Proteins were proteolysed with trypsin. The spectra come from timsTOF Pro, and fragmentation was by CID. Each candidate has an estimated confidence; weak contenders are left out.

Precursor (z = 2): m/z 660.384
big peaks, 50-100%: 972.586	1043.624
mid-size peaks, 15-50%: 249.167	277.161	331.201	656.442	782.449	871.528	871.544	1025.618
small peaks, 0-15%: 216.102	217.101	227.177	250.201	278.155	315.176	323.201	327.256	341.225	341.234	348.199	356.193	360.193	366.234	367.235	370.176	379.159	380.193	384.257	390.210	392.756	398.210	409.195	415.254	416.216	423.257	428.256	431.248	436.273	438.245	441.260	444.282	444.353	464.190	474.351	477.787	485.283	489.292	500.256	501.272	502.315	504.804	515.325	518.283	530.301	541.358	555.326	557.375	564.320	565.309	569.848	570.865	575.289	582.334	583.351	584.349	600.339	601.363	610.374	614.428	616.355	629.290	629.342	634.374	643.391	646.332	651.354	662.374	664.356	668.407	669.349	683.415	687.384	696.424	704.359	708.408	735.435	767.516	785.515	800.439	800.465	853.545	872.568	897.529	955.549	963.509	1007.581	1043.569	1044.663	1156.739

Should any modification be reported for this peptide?
The answer is no.

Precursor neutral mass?
(m/z − 1.00728) × 2 = 1318.753 Da.

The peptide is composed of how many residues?
12 residues long.

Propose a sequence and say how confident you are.
1. YLATSQVLLSPK	very high

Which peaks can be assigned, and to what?
1043.624 y10 | 972.586 y9 | 871.528 y8 | 331.201 y3 | 249.167 a2 | 656.442 y6 | 277.161 b2 | 1025.618 y10-H2O | 557.375 y5 | 428.256 int(SQVL) | 444.282 y4 | 436.273 y8++ | 477.787 y9-H2O++ | 416.216 int(TSQV) | 341.225 int(QVL) | 348.199 b3 | 569.848 y11-H2O++ | 955.549 y9-NH3 | 392.756 y7++ | 646.332 b6-H2O

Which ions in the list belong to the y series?
y3, y4, y5, y6, y7, y8, y9 and y10.

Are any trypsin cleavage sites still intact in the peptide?
None.